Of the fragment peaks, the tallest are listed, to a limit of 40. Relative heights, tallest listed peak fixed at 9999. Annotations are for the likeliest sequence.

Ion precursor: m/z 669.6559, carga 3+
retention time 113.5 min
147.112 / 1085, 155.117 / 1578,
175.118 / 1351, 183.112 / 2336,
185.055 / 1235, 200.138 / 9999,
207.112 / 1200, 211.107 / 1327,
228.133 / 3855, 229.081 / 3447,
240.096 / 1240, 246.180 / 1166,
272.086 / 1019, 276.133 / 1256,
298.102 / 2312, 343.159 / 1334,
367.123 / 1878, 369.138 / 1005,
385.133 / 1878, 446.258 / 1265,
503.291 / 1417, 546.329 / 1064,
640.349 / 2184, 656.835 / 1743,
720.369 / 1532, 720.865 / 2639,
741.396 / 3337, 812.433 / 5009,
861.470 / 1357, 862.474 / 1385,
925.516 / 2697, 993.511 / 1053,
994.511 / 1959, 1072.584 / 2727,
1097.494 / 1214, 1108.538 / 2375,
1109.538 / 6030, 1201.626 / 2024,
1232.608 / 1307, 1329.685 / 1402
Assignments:
175.118,y1 +R
503.291,y4 +NTL
640.349,y5 +H
741.396,y6 +T
812.433,y7 +A
925.516,y8 +L
1072.584,y9 +F
1201.626,y10 +E
1329.685,y11 +Q
229.081,b2 +(ac)-AD
656.835,y11-NH3²⁺
720.369,y12-H2O²⁺
720.865,y12-NH3²⁺
298.102,b3-H2O
385.133,b4-H2O
276.133,int FQ
Match: (ac)-ADSSFQQEFLATHNTLR - secure
Calculated mass: 2005.9494 Da; Mass error: -1.7 ppm; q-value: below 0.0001; Source protein: Im:7150988 (LOC115581205, A0A671YVP4); Residues: 2-18; Organism: Sparus aurata; Neutral mass: 2005.946 Da; Stretches of unproven order: A1-D2, S3-Q6, N14-L16

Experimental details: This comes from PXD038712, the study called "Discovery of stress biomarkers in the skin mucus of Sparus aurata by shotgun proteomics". The specimen is from Sparus aurata. Recorded for this sample: material: skin mucus; treatment: hypoxia. Proteins were proteolysed with trypsin. The peptides were measured on Q Exactive.